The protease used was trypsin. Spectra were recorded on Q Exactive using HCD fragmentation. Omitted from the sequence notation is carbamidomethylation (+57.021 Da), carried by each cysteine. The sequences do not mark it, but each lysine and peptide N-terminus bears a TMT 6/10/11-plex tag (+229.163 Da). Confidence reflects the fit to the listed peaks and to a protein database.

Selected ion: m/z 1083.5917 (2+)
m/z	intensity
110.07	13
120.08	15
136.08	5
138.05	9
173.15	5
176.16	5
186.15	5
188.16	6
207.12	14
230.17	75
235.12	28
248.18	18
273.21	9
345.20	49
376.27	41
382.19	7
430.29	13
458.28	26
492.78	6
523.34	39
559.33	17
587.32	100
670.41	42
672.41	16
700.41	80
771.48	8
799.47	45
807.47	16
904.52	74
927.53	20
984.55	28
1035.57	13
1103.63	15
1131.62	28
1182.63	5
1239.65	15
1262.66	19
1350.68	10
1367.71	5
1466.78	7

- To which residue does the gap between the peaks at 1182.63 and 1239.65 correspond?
  Delta = 57.02; match: glycine (G) (residue mass 57.02).

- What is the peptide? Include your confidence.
  DLELVQGFMPHFFK (prob. 99%)

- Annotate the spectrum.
  y1 (376.27), y2 (523.34), y3 (670.41), y4 (807.47), y5 (904.52), y6 (1035.57), y7 (1182.63), y8 (1239.65), y9 (1367.71), y10 (1466.78), b1 (345.20), b2 (458.28), b3 (587.32), b4 (700.41), b5 (799.47), b6 (927.53), b7 (984.55), b8 (1131.62), b9 (1262.66), y9-NH3 (1350.68), a2 (430.29), a3 (559.33), a4 (672.41), a5 (771.48), a8 (1103.63), internal PH-CO (207.12), internal PH (235.12), internal PHF (382.19), immonium H (110.07), immonium F (120.08), intact tag (230.17)